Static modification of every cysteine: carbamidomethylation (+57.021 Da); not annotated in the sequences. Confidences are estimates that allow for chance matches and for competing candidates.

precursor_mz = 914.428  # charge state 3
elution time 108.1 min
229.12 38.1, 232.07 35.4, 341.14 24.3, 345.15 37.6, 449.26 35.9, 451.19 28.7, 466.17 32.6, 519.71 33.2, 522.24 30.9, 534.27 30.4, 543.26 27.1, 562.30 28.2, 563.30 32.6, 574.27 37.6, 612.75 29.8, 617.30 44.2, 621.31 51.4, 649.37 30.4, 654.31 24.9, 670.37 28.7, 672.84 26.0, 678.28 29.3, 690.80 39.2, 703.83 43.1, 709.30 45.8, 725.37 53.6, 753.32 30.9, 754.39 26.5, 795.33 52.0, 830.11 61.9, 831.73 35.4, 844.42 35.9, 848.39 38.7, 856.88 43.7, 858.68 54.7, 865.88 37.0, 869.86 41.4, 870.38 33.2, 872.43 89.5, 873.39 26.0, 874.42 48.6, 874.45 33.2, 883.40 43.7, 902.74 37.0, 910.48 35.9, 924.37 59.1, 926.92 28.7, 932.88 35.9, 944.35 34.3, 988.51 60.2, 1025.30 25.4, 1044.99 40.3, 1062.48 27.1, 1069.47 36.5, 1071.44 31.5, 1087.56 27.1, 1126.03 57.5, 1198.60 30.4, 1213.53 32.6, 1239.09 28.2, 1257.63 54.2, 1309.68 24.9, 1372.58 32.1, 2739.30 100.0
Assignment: ACIEYASENADFIGNTLFYNMIGK
Estimated confidence: 90%
Also possible: none in contention
PTMs: only the fixed ones
Elemental formula: C122H181N29O39S2
Calculated monoisotopic mass: 2740.2513 Da
Matched intensity: 19%
Backbone bonds with an ion: 8 of 23
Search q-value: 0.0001
Stretches of unproven order: A1-C2, E4-S7, N9-I13, G14-L17, N20-K24
Explained peaks:
| m/z | ion |
|---|---|
| 232.07 | b2 |
| 345.15 | b3 |
| 562.30 | y5 |
| 725.37 | y6 |
| 795.33 | b7 |
| 872.43 | y7 |
| 924.37 | b8 |
| 1126.03 | y20-NH3^2 |
| 1257.63 | y11 |

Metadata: Proteins were subjected to digestion with trypsin. The mass spectrometer was timsTOF Pro.